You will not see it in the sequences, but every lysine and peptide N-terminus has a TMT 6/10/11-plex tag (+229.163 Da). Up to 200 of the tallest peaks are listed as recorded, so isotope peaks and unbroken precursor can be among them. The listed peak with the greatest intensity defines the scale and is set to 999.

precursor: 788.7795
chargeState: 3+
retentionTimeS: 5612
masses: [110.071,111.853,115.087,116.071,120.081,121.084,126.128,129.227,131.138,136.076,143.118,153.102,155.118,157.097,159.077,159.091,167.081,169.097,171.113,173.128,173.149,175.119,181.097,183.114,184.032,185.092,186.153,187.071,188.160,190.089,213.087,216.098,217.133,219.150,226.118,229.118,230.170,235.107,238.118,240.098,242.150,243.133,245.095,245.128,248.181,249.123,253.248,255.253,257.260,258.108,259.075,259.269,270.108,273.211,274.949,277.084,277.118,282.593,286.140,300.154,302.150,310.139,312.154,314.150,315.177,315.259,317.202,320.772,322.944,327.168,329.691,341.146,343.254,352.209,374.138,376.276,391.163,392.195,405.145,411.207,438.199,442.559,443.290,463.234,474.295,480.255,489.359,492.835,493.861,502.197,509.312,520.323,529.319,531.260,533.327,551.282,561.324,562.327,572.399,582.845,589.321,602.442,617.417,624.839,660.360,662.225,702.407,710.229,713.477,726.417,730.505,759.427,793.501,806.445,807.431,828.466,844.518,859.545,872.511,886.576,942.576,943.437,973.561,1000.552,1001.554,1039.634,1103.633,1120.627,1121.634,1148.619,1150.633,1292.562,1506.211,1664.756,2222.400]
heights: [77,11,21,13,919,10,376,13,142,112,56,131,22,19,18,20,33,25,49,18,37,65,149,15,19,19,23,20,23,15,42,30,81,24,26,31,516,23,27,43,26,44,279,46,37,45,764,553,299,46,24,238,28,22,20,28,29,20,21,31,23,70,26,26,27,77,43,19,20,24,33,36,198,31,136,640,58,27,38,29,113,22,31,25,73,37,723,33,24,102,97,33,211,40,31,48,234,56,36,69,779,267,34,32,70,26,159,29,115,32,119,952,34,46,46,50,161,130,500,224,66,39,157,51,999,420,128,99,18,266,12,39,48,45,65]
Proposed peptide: LMDLGLEFIPM[+15.9949]EQIIK [99%]
Chemical formula: C103[13C]8H184N20[15N]2O29S2 | Precursor mass error: -3.5 ppm | Explained intensity: 65% | Cleavages seen: 14 of 15 | Order not shown by the fragments: P10-M11
Identified fragments: 1001.554 b7 | 759.427 b5 | 120.081 imm. F | 589.321 b3 | 489.359 y2 | 376.276 y1 | 230.170 tag ion | 872.511 b6 | 1039.634 y7-CH4SO | 126.128 reporter ion | 245.095 PM[+15.9949] internal | 602.442 y3 | 1148.619 b8 | 561.324 a3 | 343.254 b1 | 844.518 a6 | 702.407 b4 | 973.561 a7 | 131.138 reporter ion | 374.138 PM[+15.9949]E internal | 859.545 y5 | 1103.633 y7 | 730.505 y4 | 713.477 y4-NH3 | 502.197 PM[+15.9949]EQ internal | 1120.627 a8 | 315.259 a1 | 474.295 b2 | 942.576 y6-CH4SO | 562.327 a3 isotope | 143.118 LG-CO internal | 171.113 LG internal | 258.108 EQ internal | 249.123 EF-CO internal | 243.133 LE internal | 240.098 EQ-H2O internal | 405.145 M[+15.9949]EQ internal | 300.154 GLE internal | 229.118 DL internal | 277.118 EF internal | 277.084 M[+15.9949]E internal | 242.150 QI internal | 259.075 M[+15.9949]E-H2O internal | 286.140 DLG internal | 1121.634 a8 isotope | 121.084 imm. F isotope

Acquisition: The sample derives from Lathyrus oleraceus subsp. oleraceus. Conditions of this sample: material: seed protein isolate. The protease used was trypsin. MS/MS acquired on Q Exactive.